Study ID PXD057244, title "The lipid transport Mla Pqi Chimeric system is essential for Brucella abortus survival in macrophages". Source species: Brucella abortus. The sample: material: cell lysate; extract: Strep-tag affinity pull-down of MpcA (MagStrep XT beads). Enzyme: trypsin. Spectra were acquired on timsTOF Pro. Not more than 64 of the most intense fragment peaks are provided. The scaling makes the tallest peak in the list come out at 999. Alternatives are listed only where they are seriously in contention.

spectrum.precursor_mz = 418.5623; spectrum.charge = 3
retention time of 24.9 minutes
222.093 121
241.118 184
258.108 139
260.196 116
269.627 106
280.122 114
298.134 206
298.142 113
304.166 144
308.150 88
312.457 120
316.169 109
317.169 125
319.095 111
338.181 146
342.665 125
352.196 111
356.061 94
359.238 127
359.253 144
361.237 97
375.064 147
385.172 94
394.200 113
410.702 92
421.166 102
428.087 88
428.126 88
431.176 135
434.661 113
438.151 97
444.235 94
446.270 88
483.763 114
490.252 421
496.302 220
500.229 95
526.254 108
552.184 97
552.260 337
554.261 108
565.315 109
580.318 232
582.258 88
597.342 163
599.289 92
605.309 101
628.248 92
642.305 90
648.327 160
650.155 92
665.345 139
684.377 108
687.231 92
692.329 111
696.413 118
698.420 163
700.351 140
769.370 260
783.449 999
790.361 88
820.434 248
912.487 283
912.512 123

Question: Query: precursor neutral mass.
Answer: It is 1252.665 Da, since (m/z − 1.00728) × 3 gives that value.

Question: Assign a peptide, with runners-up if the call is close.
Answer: IMPESVTHLAR
Match probability: 99%

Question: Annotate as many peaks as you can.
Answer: 359.238 [y3+ +LAR], 496.302 [y4+ +H], 597.342 [y5+ +T], 696.413 [y6+ +V], 783.449 [y7+ +S], 912.487 [y8+ +E], 580.318 [y5-NH3+], 338.181 [int VTH], 352.196 [int THL]

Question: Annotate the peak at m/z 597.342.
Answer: The peak at m/z 597.342 is y5+: the last 5 residues (THLAR), charge 1+.